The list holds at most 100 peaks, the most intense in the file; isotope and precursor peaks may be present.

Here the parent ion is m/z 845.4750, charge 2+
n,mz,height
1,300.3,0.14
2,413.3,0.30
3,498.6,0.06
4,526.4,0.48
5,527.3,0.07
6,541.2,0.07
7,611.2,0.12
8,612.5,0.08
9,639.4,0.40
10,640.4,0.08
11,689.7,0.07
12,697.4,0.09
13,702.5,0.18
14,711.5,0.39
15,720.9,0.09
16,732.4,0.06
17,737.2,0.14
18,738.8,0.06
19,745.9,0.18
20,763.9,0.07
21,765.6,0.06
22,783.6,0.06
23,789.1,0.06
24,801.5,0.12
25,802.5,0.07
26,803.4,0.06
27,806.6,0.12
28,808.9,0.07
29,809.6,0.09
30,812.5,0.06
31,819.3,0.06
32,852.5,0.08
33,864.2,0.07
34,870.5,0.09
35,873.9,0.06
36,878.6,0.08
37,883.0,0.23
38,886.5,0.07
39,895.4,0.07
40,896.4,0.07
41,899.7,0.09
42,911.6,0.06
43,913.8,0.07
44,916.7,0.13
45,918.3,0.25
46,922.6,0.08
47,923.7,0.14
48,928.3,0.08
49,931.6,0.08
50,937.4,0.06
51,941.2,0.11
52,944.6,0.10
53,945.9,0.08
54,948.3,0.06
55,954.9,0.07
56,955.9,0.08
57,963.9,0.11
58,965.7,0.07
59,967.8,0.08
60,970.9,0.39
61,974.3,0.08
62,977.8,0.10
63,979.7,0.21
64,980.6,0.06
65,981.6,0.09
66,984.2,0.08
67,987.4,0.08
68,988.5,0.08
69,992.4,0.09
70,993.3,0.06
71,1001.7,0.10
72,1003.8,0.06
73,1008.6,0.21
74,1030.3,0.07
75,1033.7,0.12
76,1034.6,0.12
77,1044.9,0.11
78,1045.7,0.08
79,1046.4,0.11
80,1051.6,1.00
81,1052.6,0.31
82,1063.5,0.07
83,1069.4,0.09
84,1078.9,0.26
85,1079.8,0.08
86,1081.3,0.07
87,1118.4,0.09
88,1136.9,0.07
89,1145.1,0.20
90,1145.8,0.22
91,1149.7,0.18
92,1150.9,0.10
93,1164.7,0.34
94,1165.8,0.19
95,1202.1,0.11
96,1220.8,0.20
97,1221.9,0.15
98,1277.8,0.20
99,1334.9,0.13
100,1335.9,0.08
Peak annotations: y5 (541.2), y10 (1051.6), y11 +I (1164.7), y12 +I (1277.8), b3 +DAL (300.3), b4 +L (413.3), b5 +I (526.4), b6 +I (639.4), b9 +PKT (965.7), b11 +LA (1149.7), b12 +A (1220.8), b13 +N (1334.9), b14++ +S (711.5), y10-NH3 (1034.6), b5 isotope (527.3), b6 isotope (640.4), y10 isotope (1052.6), b11 isotope (1150.9), y11 isotope (1165.8), b12 isotope (1221.9), b13 isotope (1335.9)
Sequences that fit:
- DALLIIPKTLAANSSY | 0.99
Theoretical neutral mass: 1688.9349 Da
Explained intensity: 38%
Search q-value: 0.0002
Protein match: T-complex protein 1 subunit zeta (cct6, O94515)
Precursor neutral mass: 1688.935 Da
Stretches of unproven order: D1-L3, P7-T9, L10-A11, S15-Y16

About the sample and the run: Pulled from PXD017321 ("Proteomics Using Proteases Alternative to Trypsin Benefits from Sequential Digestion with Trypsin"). Taxon: Schizosaccharomyces pombe OY26. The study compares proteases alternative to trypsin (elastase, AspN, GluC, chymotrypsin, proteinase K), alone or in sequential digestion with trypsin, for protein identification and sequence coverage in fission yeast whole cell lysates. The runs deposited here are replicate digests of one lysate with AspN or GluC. Recorded for this sample: strain: oy26; material: whole cell lysate; extract: in-gel digest with AspN. Enzyme: Asp-N. The fragmentation method was CID, and the measurements were made on LTQ Orbitrap Elite. The fragment scans are low resolution (about ±0.5 m/z).